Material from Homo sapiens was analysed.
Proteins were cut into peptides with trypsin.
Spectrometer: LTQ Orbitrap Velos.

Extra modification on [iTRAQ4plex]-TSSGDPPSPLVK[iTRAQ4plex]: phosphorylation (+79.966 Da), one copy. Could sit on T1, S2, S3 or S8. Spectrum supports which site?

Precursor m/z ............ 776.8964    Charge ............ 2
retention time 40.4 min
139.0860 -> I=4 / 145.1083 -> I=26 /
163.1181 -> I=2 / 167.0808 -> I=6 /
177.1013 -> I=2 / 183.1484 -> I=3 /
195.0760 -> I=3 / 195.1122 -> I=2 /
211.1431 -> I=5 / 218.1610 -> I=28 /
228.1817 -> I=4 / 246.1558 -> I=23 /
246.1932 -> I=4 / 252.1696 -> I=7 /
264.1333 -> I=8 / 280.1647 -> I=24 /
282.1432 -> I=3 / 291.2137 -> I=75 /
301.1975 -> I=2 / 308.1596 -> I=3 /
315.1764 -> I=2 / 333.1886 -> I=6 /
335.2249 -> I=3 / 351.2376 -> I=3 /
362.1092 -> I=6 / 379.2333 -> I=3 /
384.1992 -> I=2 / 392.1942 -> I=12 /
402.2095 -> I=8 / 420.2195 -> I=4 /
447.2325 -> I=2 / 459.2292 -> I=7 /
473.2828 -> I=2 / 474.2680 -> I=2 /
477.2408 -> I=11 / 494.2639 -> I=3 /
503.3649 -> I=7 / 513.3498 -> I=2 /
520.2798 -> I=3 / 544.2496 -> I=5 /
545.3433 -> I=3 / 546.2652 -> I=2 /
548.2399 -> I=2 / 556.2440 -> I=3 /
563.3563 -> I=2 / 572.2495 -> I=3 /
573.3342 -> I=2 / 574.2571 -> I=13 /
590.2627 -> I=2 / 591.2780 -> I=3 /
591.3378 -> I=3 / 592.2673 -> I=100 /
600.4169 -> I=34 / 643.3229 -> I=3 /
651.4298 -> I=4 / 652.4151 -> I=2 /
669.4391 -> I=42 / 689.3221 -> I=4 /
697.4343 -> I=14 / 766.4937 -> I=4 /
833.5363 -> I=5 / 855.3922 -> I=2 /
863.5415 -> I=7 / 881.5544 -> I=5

The answer is S8, corresponding to [iTRAQ4plex]-TSSGDPPS[Phospho]PLVK[iTRAQ4plex]. Looking at b3 at 420.2195, b4 at 477.2408 and b5 at 592.2673, the match is with S8, not with S3. b2 at 333.1886, b4 at 477.2408 and b5 at 592.2673: consistent with S8, not with S2. ion(s): b1 at 246.1558, b4 at 477.2408 and b5 at 592.2673 | fits: S8 | does not fit: T1.

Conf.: confident
Peak identities: 145.1083 cleaved tag, 183.1484 internal PL-CO, 195.1122 internal PP, 211.1431 internal PL, 218.1610 a1, 246.1558 b1, 291.2137 y1, 315.1764 b2-H2O, 333.1886 b2, 362.1092 internal PPS[Phospho], 402.2095 b3-H2O, 420.2195 b3, 459.2292 b4-H2O, 477.2408 b4, 503.3649 y3, 572.2495 internal PPS[Phospho]PL, 574.2571 b5-H2O, 592.2673 b5, 600.4169 y4, 669.4391 y5-H3PO4, 689.3221 b6, 766.4937 y6-H3PO4, 855.3922 b8-H3PO4, 863.5415 y7-H3PO4